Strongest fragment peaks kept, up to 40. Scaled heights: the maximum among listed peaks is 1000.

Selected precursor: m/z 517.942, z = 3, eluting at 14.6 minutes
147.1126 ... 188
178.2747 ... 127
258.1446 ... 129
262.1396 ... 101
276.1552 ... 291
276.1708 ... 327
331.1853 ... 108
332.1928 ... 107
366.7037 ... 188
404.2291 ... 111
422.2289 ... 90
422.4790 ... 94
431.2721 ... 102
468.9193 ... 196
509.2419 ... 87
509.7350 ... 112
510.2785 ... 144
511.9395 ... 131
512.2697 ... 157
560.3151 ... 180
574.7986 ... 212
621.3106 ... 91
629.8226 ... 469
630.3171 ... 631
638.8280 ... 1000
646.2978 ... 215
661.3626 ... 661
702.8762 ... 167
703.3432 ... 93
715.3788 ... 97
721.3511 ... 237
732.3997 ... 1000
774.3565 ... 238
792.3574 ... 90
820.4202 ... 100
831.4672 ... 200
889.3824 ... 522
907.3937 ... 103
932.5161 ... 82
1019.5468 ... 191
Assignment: FKQESTVATERQK, almost certain
Calculated mass: 1550.8053 Da | Order not shown by the fragments: R11-Q12
Interpreted peaks:
147.1126 y1
258.1446 y2-17
276.1708 b2
331.1853 y5^2
366.7037 y6^2
404.2291 b3
431.2721 y3
468.9193 y12^3
510.2785 y9^2
511.9395 prec-18^3
512.2697 prec-17^3
560.3151 y4
574.7986 y10^2
629.8226 y11-18^2
630.3171 b11-18^2
638.8280 y11^2
661.3626 y5
702.8762 y12^2
715.3788 y6-17
721.3511 b6
732.3997 y6
820.4202 b7
831.4672 y7
932.5161 y8
1019.5468 y9

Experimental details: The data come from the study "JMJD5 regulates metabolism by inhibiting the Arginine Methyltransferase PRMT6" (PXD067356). The study covers Homo sapiens and Mus musculus. Recorded for this sample: genotype: JMJD5 catalytically dead mutant. Protease used: trypsin. The instrument in this experiment was Orbitrap Fusion Lumos; ions were fragmented by HCD.